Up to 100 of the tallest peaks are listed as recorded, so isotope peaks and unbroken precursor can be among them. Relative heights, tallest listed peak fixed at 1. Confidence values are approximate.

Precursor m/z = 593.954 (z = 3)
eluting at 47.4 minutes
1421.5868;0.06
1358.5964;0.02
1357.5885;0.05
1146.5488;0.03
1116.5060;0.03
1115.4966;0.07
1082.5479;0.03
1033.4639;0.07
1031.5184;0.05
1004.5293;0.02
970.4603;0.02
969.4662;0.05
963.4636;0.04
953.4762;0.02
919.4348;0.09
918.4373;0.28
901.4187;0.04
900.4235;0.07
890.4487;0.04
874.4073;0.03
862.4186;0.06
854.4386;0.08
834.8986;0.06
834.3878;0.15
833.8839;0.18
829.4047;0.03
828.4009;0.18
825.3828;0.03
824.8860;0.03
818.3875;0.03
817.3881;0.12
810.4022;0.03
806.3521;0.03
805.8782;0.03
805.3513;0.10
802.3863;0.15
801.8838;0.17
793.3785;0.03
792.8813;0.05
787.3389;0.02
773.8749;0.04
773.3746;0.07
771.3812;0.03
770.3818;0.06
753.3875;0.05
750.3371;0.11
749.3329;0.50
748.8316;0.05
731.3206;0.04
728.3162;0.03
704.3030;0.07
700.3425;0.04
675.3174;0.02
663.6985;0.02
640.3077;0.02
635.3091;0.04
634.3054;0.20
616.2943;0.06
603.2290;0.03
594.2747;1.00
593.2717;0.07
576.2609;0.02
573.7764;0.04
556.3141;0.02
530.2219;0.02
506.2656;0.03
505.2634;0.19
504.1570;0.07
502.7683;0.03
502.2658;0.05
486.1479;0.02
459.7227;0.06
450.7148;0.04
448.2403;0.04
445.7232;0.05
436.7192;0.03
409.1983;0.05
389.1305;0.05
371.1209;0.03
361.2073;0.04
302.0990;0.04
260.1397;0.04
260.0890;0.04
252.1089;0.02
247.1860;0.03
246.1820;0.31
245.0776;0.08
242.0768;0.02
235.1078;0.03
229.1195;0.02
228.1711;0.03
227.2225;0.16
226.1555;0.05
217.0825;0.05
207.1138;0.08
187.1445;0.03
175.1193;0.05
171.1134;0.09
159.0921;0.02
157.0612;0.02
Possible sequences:
- LGLM(ox)RDDTIDEGSDVK, high, 99%
Mods: oxidation on M4 | Theoretical neutral mass: 1778.8356 Da | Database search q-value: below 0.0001 | Protein match: Cytochrome b-c1 complex subunit 7 (uqcrb, Q4VBV1) | Neutral mass: 1778.840 Da
Peak assignments: 246.1820 = y2, 361.2073 = y3, 448.2403 = y4, 505.2634 = y5, 634.3054 = y6, 749.3329 = y7, 862.4186 = y8, 963.4636 = y9, 675.3174 = y12 2+, 748.8316 = y13 2+, 833.8839 = y15 2+, 171.1134 = b2, 817.3881 = b7, 409.1983 = b7 2+, 918.4373 = b8, 459.7227 = b8 2+, 1031.5184 = b9, 1146.5488 = b10, 573.7764 = b10 2+, 228.1711 = y2-H2O, 616.2943 = y6-H2O, 731.3206 = y7-H2O, 801.8838 = y15-CH4SO 2+, 824.8860 = y15-H2O 2+, 753.3875 = b7-CH4SO, 854.4386 = b8-CH4SO, 900.4235 = b8-H2O, 450.7148 = b8-H2O 2+, 1082.5479 = b10-CH4SO, 217.0825 = internal DT, 229.1195 = internal ID, 242.0768 = internal GSD-H2O, 245.0776 = internal DE, 260.0890 = internal GSD, 302.0990 = internal DEG, 389.1305 = internal DEGS, 247.1860 = y2 isotope, 506.2656 = y5 isotope, 635.3091 = y6 isotope, 750.3371 = y7 isotope, 802.3863 = y15-CH4SO 2+ isotope, 818.3875 = b7 isotope, 825.3828 = y15-H2O 2+ isotope, 834.3878 = y15 2+ isotope, 901.4187 = b8-H2O isotope, 919.4348 = b8 isotope

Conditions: The sample derives from Danio rerio. The peptides result from digestion with trypsin. The technique used to fragment the peptides was HCD.